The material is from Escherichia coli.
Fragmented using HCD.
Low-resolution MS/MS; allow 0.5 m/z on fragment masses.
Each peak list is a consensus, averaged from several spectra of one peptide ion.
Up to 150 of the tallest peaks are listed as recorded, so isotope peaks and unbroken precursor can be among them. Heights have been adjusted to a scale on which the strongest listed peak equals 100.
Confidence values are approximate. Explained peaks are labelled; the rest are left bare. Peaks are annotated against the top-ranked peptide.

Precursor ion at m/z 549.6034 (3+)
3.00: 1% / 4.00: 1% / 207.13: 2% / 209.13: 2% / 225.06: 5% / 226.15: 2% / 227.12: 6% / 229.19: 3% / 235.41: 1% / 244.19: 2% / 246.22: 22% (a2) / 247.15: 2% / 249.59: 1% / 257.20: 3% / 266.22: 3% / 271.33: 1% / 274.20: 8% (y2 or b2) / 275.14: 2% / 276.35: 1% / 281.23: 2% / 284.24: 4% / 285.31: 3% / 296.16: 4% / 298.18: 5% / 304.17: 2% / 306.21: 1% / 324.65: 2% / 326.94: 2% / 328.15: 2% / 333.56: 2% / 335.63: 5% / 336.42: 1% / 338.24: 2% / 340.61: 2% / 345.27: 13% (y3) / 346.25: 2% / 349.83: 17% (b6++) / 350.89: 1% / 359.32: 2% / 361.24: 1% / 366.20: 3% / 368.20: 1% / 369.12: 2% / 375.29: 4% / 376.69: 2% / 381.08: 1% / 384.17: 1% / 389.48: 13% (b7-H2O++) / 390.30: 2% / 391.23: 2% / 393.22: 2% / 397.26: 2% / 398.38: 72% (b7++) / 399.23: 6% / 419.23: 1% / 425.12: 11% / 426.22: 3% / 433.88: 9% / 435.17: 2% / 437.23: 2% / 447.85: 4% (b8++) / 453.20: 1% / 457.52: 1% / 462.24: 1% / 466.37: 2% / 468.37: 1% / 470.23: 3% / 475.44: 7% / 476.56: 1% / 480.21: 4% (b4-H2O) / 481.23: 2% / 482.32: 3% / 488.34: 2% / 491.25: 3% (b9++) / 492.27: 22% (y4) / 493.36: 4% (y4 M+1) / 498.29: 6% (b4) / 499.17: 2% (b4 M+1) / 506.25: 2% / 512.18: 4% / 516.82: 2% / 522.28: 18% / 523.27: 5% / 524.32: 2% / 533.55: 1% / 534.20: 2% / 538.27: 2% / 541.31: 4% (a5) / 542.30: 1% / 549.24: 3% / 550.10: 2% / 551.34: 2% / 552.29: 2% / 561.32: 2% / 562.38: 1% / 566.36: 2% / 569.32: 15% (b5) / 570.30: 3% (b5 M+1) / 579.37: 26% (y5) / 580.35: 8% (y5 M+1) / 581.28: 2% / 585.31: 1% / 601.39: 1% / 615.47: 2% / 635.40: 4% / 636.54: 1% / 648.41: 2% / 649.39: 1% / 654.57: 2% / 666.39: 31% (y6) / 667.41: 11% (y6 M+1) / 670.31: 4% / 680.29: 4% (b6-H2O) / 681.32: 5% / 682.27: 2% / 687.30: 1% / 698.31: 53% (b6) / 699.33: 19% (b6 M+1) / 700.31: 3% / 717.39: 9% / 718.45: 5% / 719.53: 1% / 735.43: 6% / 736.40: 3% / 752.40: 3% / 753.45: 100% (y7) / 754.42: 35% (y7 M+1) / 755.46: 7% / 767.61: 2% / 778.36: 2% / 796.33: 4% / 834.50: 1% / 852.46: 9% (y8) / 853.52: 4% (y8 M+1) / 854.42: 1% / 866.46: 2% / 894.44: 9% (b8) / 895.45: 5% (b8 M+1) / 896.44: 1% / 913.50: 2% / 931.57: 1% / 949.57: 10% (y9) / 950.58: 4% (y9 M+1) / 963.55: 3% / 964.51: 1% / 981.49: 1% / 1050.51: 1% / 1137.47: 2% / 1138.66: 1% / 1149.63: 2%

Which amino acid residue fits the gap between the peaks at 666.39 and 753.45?
The interval measures 87.06 and matches serine (S), residue mass 87.03.

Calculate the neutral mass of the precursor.
1645.788 Da, where the mass equals 3 times (m/z − 1.00728).

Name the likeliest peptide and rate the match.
{"C(+57.02)ISHAEPVSSSFAVR": "confident, 99%"}

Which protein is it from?
Aspartate carbamoyltransferase regulatory chain (pyrI, P0A7F3), residues 114 to 128.

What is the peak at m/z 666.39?
m/z 666.39 is assigned as y6, that is, the last 6 residues (SSFAVR), charge 1+.